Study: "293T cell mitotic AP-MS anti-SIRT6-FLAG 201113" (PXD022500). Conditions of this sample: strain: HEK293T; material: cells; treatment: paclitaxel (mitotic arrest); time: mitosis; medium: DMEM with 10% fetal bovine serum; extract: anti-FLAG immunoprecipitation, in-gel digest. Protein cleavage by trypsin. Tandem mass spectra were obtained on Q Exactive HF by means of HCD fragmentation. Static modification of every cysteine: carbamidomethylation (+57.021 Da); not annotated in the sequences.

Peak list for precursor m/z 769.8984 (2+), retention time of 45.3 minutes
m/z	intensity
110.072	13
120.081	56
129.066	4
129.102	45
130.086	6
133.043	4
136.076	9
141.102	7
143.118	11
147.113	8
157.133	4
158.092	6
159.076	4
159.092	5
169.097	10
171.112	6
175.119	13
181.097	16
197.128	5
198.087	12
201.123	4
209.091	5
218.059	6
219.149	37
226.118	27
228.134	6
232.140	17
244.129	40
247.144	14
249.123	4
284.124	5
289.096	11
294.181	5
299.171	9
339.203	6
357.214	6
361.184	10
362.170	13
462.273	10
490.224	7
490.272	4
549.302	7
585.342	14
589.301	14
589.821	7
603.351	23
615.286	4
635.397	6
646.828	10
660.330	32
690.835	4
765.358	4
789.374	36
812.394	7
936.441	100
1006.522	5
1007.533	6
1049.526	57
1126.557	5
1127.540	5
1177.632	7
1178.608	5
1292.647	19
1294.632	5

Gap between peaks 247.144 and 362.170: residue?
The spacing comes out at 115.026. That corresponds to aspartate (D), residue mass 115.027.

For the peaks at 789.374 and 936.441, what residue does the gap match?
The gap is 147.067, which matches phenylalanine (F), residue mass 147.068.

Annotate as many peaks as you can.
y1 +R (175.12), y2 +G (232.14), y3 +E (361.18), y4 +E (490.22), y6 +AV (660.33), y7 +E (789.37), y8 +F (936.44), y9 +L (1049.53), y10 +K (1177.63), y11 +D (1292.65), y11++ (646.83), b2 +FV (247.14), b3 +D (362.17), b5 +KL (603.35), b10 (1178.61), y1-NH3 (158.09), b5-H2O (585.34), a2 (219.15), int AV-CO (143.12), int AV (171.11), int DK (244.13), int DKL (357.21), immonium F (120.08)

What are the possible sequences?
FVDKLFEAVEEGR
Reliability: high

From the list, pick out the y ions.
y1, y2, y3, y4, y6, y7, y8, y9, y10 and y11.